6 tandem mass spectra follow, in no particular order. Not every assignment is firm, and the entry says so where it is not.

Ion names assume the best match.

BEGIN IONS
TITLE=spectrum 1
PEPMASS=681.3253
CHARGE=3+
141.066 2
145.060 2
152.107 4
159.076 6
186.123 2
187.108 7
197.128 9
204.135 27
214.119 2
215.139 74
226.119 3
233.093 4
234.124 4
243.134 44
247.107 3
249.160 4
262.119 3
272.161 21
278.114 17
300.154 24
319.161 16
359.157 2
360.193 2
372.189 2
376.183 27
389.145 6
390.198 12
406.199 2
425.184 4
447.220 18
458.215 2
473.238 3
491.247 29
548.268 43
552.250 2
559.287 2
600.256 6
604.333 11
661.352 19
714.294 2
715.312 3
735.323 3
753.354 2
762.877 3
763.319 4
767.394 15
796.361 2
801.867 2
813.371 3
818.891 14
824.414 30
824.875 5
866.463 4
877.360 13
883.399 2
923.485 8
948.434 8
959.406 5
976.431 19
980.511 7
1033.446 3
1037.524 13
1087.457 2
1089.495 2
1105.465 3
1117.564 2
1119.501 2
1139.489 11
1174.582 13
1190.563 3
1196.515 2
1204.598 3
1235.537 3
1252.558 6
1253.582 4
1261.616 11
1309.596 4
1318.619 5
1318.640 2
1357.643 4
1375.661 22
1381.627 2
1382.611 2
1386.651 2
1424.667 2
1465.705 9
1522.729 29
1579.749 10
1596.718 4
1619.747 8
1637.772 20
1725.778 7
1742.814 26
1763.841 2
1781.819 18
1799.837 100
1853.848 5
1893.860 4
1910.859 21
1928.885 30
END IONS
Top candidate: none found
Measured neutral mass: 2040.954 Da

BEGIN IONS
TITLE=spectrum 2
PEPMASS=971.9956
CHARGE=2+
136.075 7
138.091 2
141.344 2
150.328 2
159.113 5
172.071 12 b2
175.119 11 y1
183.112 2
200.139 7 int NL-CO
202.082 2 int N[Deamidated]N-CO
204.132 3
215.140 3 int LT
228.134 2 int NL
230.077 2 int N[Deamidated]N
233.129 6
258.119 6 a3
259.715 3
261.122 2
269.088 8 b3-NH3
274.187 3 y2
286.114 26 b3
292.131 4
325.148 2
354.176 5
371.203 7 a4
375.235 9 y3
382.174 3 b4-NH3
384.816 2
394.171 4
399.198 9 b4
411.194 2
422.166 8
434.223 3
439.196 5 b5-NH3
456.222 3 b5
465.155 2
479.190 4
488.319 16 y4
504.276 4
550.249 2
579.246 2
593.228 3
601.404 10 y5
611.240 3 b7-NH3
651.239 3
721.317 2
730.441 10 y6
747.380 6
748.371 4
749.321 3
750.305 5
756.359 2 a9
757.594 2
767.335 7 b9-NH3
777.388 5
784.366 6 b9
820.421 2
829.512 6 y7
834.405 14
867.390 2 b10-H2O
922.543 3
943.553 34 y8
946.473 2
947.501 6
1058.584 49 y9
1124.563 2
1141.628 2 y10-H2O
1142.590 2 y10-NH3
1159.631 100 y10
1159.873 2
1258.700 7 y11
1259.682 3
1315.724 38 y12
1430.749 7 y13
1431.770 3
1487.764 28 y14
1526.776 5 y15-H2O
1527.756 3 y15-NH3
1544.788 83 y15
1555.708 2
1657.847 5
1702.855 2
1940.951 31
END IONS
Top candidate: GNNLGGDGVTN[Deamidated]NVEILTVR
Conf.: confident
Molecular formula: C80H135N25O31
Mass error: +0.5 ppm
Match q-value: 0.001
Protein match: Subtilase family protein (SAMN05444388_101751, A0A1M5H8U8)
Measured neutral mass: 1941.977 Da

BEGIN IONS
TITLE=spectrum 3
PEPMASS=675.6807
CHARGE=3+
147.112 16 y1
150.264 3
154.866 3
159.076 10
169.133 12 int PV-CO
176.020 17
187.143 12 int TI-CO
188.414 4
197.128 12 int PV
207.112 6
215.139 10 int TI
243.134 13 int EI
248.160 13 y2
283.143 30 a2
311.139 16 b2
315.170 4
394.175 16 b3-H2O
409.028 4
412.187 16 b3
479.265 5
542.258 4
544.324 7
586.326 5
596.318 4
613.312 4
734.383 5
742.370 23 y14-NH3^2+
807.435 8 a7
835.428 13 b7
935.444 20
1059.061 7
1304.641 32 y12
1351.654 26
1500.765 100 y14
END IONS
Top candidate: FYTIPVNGGNATEIKD[Carbamidomethyl]TK
Conf.: doubtful
Also possible: FYTIPVNGGNATE[Carbamidomethyl]IKDTK - doubtful
The doubt is over which residue is modified.
Measured neutral mass: 2024.020 Da

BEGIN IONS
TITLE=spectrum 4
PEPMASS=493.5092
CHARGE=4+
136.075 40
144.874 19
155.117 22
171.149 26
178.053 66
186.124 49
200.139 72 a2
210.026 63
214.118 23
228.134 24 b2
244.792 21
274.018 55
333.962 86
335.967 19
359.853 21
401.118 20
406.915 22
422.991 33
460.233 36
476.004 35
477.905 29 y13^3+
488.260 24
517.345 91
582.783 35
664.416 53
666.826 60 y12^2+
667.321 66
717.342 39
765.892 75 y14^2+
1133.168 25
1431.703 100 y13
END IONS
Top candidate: NLNVVVGS[Formyl]EHTHGAQKPR
Conf.: doubtful
Measured neutral mass: 1970.008 Da

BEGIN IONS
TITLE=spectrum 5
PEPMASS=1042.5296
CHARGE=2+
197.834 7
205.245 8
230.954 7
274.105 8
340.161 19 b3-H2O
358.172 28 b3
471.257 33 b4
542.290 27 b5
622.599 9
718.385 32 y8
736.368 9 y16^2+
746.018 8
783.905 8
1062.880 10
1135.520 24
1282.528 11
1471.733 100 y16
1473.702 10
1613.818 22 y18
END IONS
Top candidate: [Carbamidomethyl]-VSNIAAPQTGGQGQPAGGAFAK
Conf.: tentative
Measured neutral mass: 2083.045 Da

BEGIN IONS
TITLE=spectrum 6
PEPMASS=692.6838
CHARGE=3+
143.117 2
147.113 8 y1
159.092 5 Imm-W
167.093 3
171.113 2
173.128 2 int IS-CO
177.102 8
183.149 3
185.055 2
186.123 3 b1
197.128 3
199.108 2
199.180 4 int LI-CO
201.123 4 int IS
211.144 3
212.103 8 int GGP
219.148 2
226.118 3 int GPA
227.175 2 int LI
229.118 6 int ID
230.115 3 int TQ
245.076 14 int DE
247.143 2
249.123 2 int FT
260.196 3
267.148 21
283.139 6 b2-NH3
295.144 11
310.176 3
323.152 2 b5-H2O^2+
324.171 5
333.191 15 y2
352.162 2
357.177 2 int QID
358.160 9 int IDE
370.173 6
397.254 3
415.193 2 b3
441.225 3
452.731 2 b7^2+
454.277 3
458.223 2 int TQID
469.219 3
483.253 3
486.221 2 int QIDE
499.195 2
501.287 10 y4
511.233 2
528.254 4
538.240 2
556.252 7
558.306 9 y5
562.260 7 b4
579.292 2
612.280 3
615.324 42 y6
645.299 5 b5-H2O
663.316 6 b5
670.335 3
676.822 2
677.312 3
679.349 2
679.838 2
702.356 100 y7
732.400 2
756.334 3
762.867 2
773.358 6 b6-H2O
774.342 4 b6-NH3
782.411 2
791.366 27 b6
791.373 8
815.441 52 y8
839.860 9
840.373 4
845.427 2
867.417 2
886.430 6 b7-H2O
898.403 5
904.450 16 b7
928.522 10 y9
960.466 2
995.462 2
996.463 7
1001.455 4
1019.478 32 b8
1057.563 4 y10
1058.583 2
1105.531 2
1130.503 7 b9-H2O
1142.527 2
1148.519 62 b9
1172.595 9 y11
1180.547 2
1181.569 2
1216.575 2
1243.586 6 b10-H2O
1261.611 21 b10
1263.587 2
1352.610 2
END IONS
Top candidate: [Carbamidomethyl]-KNDFTQIDELISGGPAWK
Conf.: tentative
Also possible: K[Carbamidomethyl]NDFTQIDELISGGPAWK - doubtful; KND[Carbamidomethyl]FTQIDELISGGPAWK - doubtful
The doubt is over which residue is modified.
Measured neutral mass: 2075.030 Da

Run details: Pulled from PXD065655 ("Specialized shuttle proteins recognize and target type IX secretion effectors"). Material from Flavobacterium johnsoniae was analysed. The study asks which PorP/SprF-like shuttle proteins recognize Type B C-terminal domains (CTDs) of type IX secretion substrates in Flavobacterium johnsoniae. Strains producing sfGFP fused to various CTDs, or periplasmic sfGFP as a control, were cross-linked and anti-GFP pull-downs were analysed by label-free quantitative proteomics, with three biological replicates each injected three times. Proteins were digested with trypsin. The experiment used Q Exactive Plus as its mass spectrometer. The peak lists were processed by MaxQuant, which moves fragments of known charge to their 1+ m/z.